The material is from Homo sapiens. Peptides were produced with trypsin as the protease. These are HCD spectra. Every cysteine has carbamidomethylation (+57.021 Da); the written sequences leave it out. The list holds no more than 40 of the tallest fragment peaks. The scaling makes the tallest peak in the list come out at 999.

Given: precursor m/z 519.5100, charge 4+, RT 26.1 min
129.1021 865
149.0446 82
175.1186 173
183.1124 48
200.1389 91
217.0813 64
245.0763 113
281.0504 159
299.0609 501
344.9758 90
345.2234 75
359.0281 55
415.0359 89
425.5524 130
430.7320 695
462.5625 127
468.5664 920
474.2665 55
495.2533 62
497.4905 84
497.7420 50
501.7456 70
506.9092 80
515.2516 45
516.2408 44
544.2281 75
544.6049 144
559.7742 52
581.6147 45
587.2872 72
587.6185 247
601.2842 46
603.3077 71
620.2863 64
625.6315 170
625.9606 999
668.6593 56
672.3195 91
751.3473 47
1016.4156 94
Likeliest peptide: AKDELNEREETREEAVR picked at isotope +1 [0.90]
Elemental formula: C83H140N28O34 | Calculated monoisotopic mass: 2073.0087 Da | Bonds covered: 11 of 16 | Protein match: Retinaldehyde-binding protein 1 (RLBP1, P12271) | Organism: Homo sapiens
Matched peaks:
- 175.12: y1
- 183.11: b2-17
- 200.14: b2
- 345.22: y3
- 425.55: y10(3+)
- 430.73: y7(2+)
- 468.57: y11(3+)
- 474.27: y4
- 495.25: y8(2+)
- 516.24: internal REET
- 559.77: y9(2+)
- 587.29: y14(3+)
- 587.62: y14(3+) iso1
- 603.31: y5
- 625.63: y15(3+)
- 625.96: y15(3+) iso1